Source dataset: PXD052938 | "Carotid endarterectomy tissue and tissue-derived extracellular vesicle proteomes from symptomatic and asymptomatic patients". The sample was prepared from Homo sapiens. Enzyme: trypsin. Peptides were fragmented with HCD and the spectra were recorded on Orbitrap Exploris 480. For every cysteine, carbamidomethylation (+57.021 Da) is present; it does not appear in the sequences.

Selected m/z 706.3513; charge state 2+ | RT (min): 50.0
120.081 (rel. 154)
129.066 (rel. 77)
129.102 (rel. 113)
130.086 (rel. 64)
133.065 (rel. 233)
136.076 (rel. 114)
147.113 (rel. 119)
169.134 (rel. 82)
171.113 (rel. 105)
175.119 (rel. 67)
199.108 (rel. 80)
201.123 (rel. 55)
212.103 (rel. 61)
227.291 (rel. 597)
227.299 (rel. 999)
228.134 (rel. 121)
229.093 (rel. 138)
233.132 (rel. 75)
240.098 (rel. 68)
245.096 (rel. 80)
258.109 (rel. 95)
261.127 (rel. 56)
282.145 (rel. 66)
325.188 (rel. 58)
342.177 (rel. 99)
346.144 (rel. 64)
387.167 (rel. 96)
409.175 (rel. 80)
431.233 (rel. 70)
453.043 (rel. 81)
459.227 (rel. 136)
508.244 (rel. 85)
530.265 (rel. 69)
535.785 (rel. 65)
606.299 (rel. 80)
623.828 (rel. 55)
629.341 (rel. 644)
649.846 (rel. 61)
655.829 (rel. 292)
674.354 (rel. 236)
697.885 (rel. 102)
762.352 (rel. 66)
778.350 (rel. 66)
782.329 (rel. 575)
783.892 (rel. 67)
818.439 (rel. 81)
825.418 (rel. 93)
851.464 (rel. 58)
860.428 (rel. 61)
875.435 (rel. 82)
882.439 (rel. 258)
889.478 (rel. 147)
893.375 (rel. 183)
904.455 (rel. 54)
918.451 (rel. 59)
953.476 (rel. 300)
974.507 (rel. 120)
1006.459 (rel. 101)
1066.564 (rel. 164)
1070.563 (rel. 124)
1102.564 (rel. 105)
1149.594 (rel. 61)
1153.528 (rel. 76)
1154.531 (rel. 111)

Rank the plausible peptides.
TPM[Oxidation]IAGGLFVM[Oxidation]DK 0.99

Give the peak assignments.
953.476 y9
655.829 y12^2
882.439 y8
674.354 precursor-CH4SO^2
1066.564 y10
120.081 imm(F)
889.478 y9-CH4SO
459.227 b4
228.134 int GGL
147.113 y1
129.102 y1-H2O
171.113 a2
825.418 y7
508.244 y4
818.439 y8-CH4SO
199.108 b2
409.175 y3
431.233 a4
530.265 b5
282.145 b3-CH4SO
130.086 y1-NH3
346.144 b3
1149.594 y11-CH4SO
623.828 y12-CH4SO^2
904.455 b9
Probable second peptide in the scan: EQFLDGDGWTSR (2+, m/z 705.82): y1 175.119, b2 258.109, y5 606.299, y7 778.350, y8 893.375, y9 1006.459, y10 1153.528